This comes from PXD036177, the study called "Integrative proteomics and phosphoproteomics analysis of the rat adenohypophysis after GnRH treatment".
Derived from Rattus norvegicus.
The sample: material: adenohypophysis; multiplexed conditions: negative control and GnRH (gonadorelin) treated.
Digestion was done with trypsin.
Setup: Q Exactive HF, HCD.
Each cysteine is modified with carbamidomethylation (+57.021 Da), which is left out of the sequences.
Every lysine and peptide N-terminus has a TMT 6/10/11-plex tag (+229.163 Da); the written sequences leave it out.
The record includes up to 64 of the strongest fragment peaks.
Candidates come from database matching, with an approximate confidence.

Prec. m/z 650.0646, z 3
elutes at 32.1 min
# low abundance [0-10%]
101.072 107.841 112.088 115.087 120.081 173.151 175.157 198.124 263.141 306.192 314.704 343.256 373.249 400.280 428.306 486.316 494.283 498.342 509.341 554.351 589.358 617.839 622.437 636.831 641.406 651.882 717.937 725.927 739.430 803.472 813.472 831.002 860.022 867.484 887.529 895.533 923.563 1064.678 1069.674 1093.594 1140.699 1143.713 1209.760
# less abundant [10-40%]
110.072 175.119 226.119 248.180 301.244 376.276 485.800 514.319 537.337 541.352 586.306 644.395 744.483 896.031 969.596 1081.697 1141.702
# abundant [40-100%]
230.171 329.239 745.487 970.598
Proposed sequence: LGNPQQPEKPLIR
Est. probability: 99%
Elemental formula: C82[13C]8H152N22[15N]2O23
Monoisotopic mass: 1947.1671 Da
Error: +2.5 ppm
Matched intensity: 28%
Cleavages seen: 9 of 12
Species: Rattus norvegicus
Observed mass: 1947.172 Da
Labelled peaks:
  175.119 y1
  498.342 y4
  428.306 y5 2+
  1081.697 y7
  541.352 y7 2+
  1209.760 y8
  717.937 y10 2+
  803.472 y12 2+
  343.256 b1
  400.280 b2
  514.319 b3
  739.430 b5
  867.484 b6
  1093.594 b8
  725.927 b9 2+
  831.002 b11 2+
  887.529 b12 2+
  1064.678 y7-NH3
  486.316 a3
  644.395 p-NH3 3+
  101.072 imm. Q
  112.088 imm. R-NH3
  230.171 whole tag